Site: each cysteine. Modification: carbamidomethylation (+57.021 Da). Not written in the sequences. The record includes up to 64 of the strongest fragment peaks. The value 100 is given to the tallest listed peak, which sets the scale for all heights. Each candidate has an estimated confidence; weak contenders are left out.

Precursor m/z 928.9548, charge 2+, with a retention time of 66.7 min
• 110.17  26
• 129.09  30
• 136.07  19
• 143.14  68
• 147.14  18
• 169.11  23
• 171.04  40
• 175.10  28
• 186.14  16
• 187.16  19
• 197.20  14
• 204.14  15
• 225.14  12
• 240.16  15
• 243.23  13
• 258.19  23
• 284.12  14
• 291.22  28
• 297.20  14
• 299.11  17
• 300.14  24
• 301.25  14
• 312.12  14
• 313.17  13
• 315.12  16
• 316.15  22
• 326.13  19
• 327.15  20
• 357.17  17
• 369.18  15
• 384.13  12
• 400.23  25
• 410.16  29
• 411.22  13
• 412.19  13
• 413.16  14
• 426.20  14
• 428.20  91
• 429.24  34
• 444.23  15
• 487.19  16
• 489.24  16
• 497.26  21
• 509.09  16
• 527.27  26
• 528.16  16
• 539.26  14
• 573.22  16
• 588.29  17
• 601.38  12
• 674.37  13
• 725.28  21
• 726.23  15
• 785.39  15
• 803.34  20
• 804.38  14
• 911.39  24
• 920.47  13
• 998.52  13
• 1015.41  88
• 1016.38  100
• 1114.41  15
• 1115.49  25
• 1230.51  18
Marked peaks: 147.14 y1; 204.14 y2; 291.22 y3; 527.27 y5; 674.37 y6; 803.34 y7; 1015.41 y9; 1114.41 y10; 171.04 b2; 300.14 b3; 357.17 b4; 129.09 y1-H2O; 186.14 y2-H2O; 785.39 y7-H2O; 497.26 b6-H2O; 725.28 b8-H2O; 143.14 a2; 400.23 a5; 487.19 a6; 410.16 b5-H2O or y4-H2O; 428.20 y4 or b5; 110.17 imm(H)
Putative peptide: GIEGASLDVPDEFVHSGK
Assignment confidence: confident, 99%
Other contenders: none
Modified residues: none | Formula: C81H125N21O29 | Calculated mass: 1855.8952 Da | Error: -0.1 ppm | Intensity explained: 46% | Precursor neutral mass: 1855.895 Da | Order not shown by the fragments: G1-I2, A5-D8, P10-D11, V14-H15

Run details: Taxon: Salmonella phage SPN3US. Experimental condition: material: cells; medium: M9CA medium with glucose. The peptides result from digestion with trypsin. The measurements were made on Orbitrap Fusion Lumos. Expect fragment mass errors of up to 0.5 m/z.